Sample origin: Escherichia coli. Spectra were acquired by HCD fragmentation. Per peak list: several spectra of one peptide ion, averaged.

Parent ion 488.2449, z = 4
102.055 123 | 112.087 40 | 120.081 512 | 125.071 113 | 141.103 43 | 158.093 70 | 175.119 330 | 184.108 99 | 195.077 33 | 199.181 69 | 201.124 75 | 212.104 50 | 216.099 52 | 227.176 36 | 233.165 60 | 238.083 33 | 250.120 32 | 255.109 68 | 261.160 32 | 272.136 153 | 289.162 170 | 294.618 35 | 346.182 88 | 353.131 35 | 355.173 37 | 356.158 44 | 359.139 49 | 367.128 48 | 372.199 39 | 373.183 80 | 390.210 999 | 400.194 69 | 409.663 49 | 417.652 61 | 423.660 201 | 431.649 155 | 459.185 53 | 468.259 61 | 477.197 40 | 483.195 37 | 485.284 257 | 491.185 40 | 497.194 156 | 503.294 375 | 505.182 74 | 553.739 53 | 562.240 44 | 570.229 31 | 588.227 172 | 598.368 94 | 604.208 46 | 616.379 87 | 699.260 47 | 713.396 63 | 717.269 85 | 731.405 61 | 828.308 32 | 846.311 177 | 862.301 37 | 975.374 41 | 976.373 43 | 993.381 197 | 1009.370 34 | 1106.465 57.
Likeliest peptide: NPPAGEEEFLLDLLTNR with a sodium ion in place of a proton (+21.982 Da) (unlocalised) - 0.95
Protein: Aconitate hydratase B (acnB, P36683) | Protein positions: 36-52
Assignments: imm. E at 102.055 | imm. R-NH3 at 112.087 | imm. F at 120.081 | y1-NH3+ at 158.093 | y1+ at 175.119 | a2+ at 184.108 | b2-NH3+ at 195.077 | int. LL-CO at 199.181 | b2+ at 212.104 | int. TN at 216.099 | int. LL at 227.176 | int. FL-CO at 233.165 | int. FL at 261.160 | y2-NH3+ at 272.136 | y2+ at 289.162 | y3-H2O+ at 372.199 | y3-NH3+ at 373.183 | y3+ at 390.210 | y4-H2O+ at 485.284 | y4+ at 503.294 | b6-H2O+ at 570.229 | y5-H2O+ at 598.368 | y5+ at 616.379 | y6-H2O+ at 713.396 | y6+ at 731.405 | b8-H2O+ at 828.308 | b9-H2O+ at 975.374 | b9-NH3+ at 976.373 | b9+ at 993.381 | b10+ at 1106.465